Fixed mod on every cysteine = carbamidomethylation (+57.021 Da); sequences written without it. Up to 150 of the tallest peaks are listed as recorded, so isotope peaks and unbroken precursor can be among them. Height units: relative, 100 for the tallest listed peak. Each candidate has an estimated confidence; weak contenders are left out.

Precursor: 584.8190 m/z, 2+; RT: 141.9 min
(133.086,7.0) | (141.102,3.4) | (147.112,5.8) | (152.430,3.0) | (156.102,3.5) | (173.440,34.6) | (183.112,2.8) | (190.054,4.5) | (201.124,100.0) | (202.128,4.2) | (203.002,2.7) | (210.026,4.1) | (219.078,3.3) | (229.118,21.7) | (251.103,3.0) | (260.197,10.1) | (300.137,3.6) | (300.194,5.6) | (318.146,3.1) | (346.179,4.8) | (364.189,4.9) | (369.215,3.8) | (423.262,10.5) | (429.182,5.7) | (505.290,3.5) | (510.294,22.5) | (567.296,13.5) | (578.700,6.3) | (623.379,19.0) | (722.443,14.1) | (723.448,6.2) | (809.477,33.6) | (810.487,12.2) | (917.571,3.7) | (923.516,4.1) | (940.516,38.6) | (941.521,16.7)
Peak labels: 147.112 y1 +K, 260.197 y2 +L, 423.262 y3 +Y, 510.294 y4 +S, 623.379 y5 +L, 722.443 y6 +V, 809.477 y7 +S, 940.516 y8 +M, 229.118 b2 +DI, 429.182 b4-H2O, 201.124 a2, 219.078 internal MS, 251.103 internal SY, 300.137 internal MSV-H2O, 300.194 internal SVL, 318.146 internal MSV, 346.179 internal LSY-H2O, 364.189 internal LSY, 202.128 a2 M+1, 723.448 y6 M+1, 810.487 y7 M+1, 941.521 y8 M+1
Peptide matches:
1) DIMSVLSYLK: 99%
Calculated mass: 1167.6209 Da
Bond coverage: 8 of 9
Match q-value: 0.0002
Protein match: Basal body-orientation factor 1 (Bbof1, Q3V079)

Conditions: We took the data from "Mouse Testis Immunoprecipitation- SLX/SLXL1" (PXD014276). Organism of origin: Mus musculus. Sample conditions: material: testis lysate; treatment: SLX/SLXL1 antibody immunoprecipitation. Digestion of the proteins employed trypsin. The technique used to fragment the peptides was HCD.